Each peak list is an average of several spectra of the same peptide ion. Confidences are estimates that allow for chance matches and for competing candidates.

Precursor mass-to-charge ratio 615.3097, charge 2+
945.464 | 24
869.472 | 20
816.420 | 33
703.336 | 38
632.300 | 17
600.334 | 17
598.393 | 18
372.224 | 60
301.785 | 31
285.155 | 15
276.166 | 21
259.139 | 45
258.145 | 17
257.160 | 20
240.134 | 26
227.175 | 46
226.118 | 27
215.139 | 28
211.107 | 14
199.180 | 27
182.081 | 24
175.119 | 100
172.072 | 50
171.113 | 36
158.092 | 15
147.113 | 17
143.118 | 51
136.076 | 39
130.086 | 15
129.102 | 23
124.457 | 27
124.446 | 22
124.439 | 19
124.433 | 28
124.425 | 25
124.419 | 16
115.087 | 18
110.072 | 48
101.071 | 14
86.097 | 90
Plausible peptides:
1. GNLELANDEVR [near certain, 99%]
Mods: none | Explained intensity: 33% | Stretches of unproven order: G1-N2, N7-V10
Fragment assignments:
y(1): 175.119
y(5): 632.300
y(6): 703.336
y(7): 816.420
y(8): 945.464
b(2): 172.072
b(3): 285.155
y(1)-NH3: 158.092
a(3): 257.160
imm L/I: 86.097

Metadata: Organism(s): Escherichia coli. Ion dissociation was performed by HCD.